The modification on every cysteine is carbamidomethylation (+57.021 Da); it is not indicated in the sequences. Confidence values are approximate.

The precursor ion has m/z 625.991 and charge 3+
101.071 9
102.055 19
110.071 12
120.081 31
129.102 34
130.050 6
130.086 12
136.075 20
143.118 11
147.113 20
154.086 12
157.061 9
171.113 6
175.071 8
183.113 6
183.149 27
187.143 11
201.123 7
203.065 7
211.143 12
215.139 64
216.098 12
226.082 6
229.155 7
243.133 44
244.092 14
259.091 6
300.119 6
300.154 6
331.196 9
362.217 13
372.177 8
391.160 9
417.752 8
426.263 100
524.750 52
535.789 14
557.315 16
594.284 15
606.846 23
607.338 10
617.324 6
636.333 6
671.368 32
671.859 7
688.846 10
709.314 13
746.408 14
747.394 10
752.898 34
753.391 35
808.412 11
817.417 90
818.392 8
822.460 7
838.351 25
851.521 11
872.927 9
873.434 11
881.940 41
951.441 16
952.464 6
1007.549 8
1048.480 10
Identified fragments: 147.113 (y1+) | 851.521 (y7+) | 426.263 (y7++) | 557.315 (y9++) | 606.846 (y10++) | 671.368 (y11++) | 752.898 (y12++) | 817.417 (y13++) | 881.940 (y14++) | 243.133 (b2+) | 372.177 (b3+) | 129.102 (y1-H2O+) | 130.086 (y1-NH3+) | 417.752 (y7-NH3++) | 808.412 (y13-H2O++) | 872.927 (y14-H2O++) | 873.434 (y14-NH3++) | 215.139 (a2+) | 259.091 (EE internal) | 102.055 (E immonium) | 120.081 (F immonium) | 136.075 (Y immonium)
Match: IEEYEVFDPTRPRPK
Reliability: 99%
Modifications: none; Formula: C85H130N22O26; Theoretical neutral mass: 1874.9527 Da; Share of listed intensity explained: 56%; Cleavages seen: 8 of 14; Source protein: Adenylate kinase isoenzyme 5 (AK5, Q9Y6K8); Neutral mass: 1874.951 Da; Order not fixed by the main ion series: F7-D8, P9-P14

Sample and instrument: Organism of origin: Homo sapiens. Recorded for this sample: material: brain; extract: sarkosyl-insoluble fraction; method: label-free LC-MS/MS, Q Exactive Plus. Digestion enzyme: trypsin. Frag. method: HCD.